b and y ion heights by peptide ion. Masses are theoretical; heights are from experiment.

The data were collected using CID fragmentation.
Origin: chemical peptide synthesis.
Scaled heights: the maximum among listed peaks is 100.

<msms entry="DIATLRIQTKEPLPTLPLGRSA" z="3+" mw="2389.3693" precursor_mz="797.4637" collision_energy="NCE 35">
<peak_mz>229.118 252.150 300.155 300.677 333.188 357.219 390.210 392.240 401.203 456.269 503.294 512.811 514.287 561.338 600.346 635.362 670.388 713.430 740.430 783.472 788.956 814.478 839.480 861.001 896.022 911.531 939.052 944.549 995.594 1001.091 1012.579 1024.615 1029.602 1046.118 1081.636 1107.652 1121.668 1140.674 1250.710 1269.716 1366.769 1378.805 1479.853 1791.037</peak_mz>
<abundance>2 1 3 3 1 4 4 9 3 17 4 3 3 6 47 37 11 16 46 17 13 13 5 1 8 100 10 32 9 13 19 11 14 10 18 4 38 11 5 21 1 1 3 1</abundance>
<ion>"b2" "y5++" "b3" "y6++" "y3" "y7++" "y4" "b7++" "b4" "y9++" "y5" "y10++" "b5" "y11++" "y6" "b11++" "b6" "y7" "y14++" "b7" "b14++" "y8" "b15++" "y16++" "b16++" "y9" "y17++" "b17++" "y18++" "b18++" "b9" "y10" "b19++" "y19++" "y20++" "b20++" "y11" "b10" "y12" "b11" "b12" "y13" "y14" "b16"</ion>
</msms>

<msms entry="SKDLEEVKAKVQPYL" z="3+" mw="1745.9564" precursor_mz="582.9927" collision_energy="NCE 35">
<peak_mz>166.084 216.134 287.148 295.165 331.161 351.669 374.224 392.218 444.245 465.251 473.790 500.769 520.277 523.324 564.817 573.288 587.845 614.351 619.345 652.366 678.380 702.330 708.909 726.906 747.440 766.422 801.399 808.438 818.477 830.469 929.494 946.572 1000.531 1045.641 1128.626 1174.683 1227.694 1303.726 1355.753 1416.810</peak_mz>
<abundance>1 4 1 4 2 1 1 13 3 2 4 9 2 17 2 4 2 2 1 3 13 14 7 3 3 100 9 21 14 1 2 4 1 1 1 1 1 1 1 1</abundance>
<ion>"b3++" "b2" "b5++" "y2" "b3" "b6++" "y6++" "y3" "b4" "b8++" "y8++" "b9++" "y4" "y9++" "b10++" "b5" "y10++" "b11++" "y5" "y11++" "b12++" "b6" "y12++" "b13++" "y6" "y13++" "b7" "b14++" "y7" "y14++" "b8" "y8" "b9" "y9" "b10" "y10" "b11" "y11" "b12" "y12"</ion>
</msms>

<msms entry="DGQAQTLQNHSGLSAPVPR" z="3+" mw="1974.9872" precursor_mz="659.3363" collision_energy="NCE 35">
<peak_mz>186.124 234.650 270.169 272.172 301.114 313.685 370.227 372.151 442.253 468.293 500.210 510.783 539.330 547.255 567.804 590.771 601.258 619.281 626.362 631.834 675.823 688.376 714.342 719.339 738.900 739.446 754.858 796.468 802.929 803.384 838.447 842.400 852.919 883.500 901.445 902.477 956.443 1020.559 1093.502 1134.601 1180.534 1237.556 1350.640 1508.709</peak_mz>
<abundance>1 2 1 2 12 1 1 16 1 47 8 4 13 3 20 7 6 4 32 35 14 37 6 11 90 90 24 5 66 66 100 4 2 4 1 1 1 1 1 1 1 1 1 1</abundance>
<ion>"y3++" "y4++" "y5++" "y2" "b3" "y6++" "y7++" "b4" "y9++" "y4" "b5" "y10++" "y5" "b10++" "y11++" "b11++" "b6" "b12++" "y6" "y12++" "b13++" "y13++" "b7" "b14++" "y14++" "y7" "b15++" "y8" "y15++" "b16++" "y16++" "b8" "b17++" "y9" "b18++" "y17++" "b9" "y10" "b10" "y11" "b11" "b12" "b13" "b15"</ion>
</msms>

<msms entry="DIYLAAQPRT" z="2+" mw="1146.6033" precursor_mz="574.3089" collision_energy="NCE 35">
<peak_mz>286.661 392.182 501.278 505.266 516.795 572.315 576.303 643.352 647.340 756.436 775.398 872.451 919.500 1028.552 1032.584</peak_mz>
<abundance>1 38 55 39 5 1 31 79 73 33 100 1 20 2 1</abundance>
<ion>"y5++" "b3" "y4" "b4" "y9++" "y5" "b5" "y6" "b6" "y7" "b7" "b8" "y8" "b9" "y9"</ion>
</msms>

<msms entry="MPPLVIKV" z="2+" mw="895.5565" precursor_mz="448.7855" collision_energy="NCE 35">
<peak_mz>229.101 246.181 286.213 326.153 334.739 359.265 383.265 390.246 439.237 458.334 538.306 571.418 651.390 668.471 765.523 779.485</peak_mz>
<abundance>23 9 1 4 39 6 58 26 25 5 4 3 24 100 42 22</abundance>
<ion>"b2" "y2" "y5++" "b3" "y6++" "y3" "y7++" "b7++" "b4" "y4" "b5" "y5" "b6" "y6" "y7" "b7"</ion>
</msms>

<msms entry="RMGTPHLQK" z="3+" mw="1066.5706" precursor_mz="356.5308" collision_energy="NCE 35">
<peak_mz>138.089 147.113 173.089 194.631 223.613 263.161 272.139 275.171 288.149 311.687 340.668 345.170 362.211 388.255 397.211 446.218 456.242 461.240 525.314 543.271 622.367 680.330 780.436 793.414 911.477</peak_mz>
<abundance>1 28 8 1 4 9 4 9 9 58 100 96 2 67 33 57 7 77 33 5 10 8 1 3 1</abundance>
<ion>"y2++" "y1" "b3++" "y3++" "b4++" "y4++" "b5++" "y2" "b2" "y5++" "b6++" "b3" "y6++" "y3" "b7++" "b4" "y8++" "b8++" "y4" "b5" "y5" "b6" "y7" "b7" "y8"</ion>
</msms>

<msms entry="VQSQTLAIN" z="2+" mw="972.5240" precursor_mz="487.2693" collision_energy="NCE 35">
<peak_mz>228.134 246.145 315.166 317.182 430.266 443.225 531.314 544.273 657.357 659.372 728.394 746.404 841.478 874.463</peak_mz>
<abundance>15 21 1 66 23 29 9 9 100 5 40 4 83 2</abundance>
<ion>"b2" "y2" "b3" "y3" "y4" "b4" "y5" "b5" "b6" "y6" "b7" "y7" "b8" "y8"</ion>
</msms>

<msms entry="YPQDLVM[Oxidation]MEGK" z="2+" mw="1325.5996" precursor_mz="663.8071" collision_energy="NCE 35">
<peak_mz>204.134 261.123 306.130 333.177 355.664 389.182 412.206 464.217 469.720 504.209 533.749 582.275 611.253 617.293 710.321 716.361 823.405 863.397 938.432 994.437 1066.491 1123.480 1163.543 1180.501</peak_mz>
<abundance>6 5 1 3 1 3 2 9 1 9 11 100 20 8 17 9 13 4 27 2 20 13 3 2</abundance>
<ion>"y2" "b2" "y5++" "y3" "y6++" "b3" "y7++" "y4" "y8++" "b4" "y9++" "y10++" "y5" "b5" "y6" "b6" "y7" "b7" "y8" "b8" "y9" "b9" "y10" "b10"</ion>
</msms>

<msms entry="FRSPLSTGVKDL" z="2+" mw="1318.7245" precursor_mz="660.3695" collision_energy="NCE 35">
<peak_mz>247.129 304.177 375.224 391.209 395.216 423.727 465.269 473.261 474.292 488.262 508.785 531.314 537.309 594.822 601.346 632.361 688.378 719.393 789.425 832.477 846.447 929.530 945.515 1016.562 1073.610 1172.663 1188.637</peak_mz>
<abundance>1 3 13 2 1 1 1 2 2 1 1 4 2 100 11 5 7 5 7 1 11 3 60 4 5 1 1</abundance>
<ion>"y2" "b2" "y3" "b3" "b7++" "b8++" "y9++" "b9++" "y4" "b4" "y10++" "y5" "b10++" "b11++" "b5" "y6" "b6" "y7" "b7" "y8" "b8" "y9" "b9" "y10" "b10" "y11" "b11"</ion>
</msms>

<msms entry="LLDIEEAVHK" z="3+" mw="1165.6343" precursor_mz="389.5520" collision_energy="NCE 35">
<peak_mz>142.589 147.113 192.124 227.175 284.172 292.164 342.202 356.685 383.240 413.227 454.277 455.286 470.740 510.772 527.282 583.320 584.329 712.362 713.372 784.409 825.446 883.477 940.473</peak_mz>
<abundance>1 1 1 19 1 2 3 1 4 6 2 2 100 1 38 4 3 5 4 1 1 1 1</abundance>
<ion>"y2++" "y1" "y3++" "b2" "y2" "y5++" "b3" "y6++" "y3" "y7++" "y4" "b4" "y8++" "b9++" "y9++" "y5" "b5" "y6" "b6" "b7" "y7" "b8" "y8"</ion>
</msms>

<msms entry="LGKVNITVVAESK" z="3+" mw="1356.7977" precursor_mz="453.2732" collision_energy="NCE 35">
<peak_mz>147.113 150.108 171.113 182.097 217.616 234.145 256.663 267.150 299.208 313.205 316.684 363.187 363.729 367.208 398.276 413.263 423.750 434.225 462.797 498.316 512.319 530.306 533.293 562.837 594.353 606.353 622.864 625.403 632.361 726.451 733.409 825.519 846.493 924.588 960.536 995.625</peak_mz>
<abundance>1 1 3 1 1 14 1 16 31 7 13 6 56 12 2 32 1 48 9 5 7 2 100 6 3 2 17 25 71 16 14 14 1 1 1 1</abundance>
<ion>"y1" "b3++" "b2" "y3++" "y4++" "y2" "b5++" "y5++" "b3" "b6++" "y6++" "y3" "b7++" "y7++" "b4" "b8++" "y8++" "y4" "b9++" "b10++" "b5" "y10++" "y5" "b11++" "y11++" "b12++" "y12++" "b6" "y6" "b7" "y7" "b8" "y8" "b9" "y9" "b10"</ion>
</msms>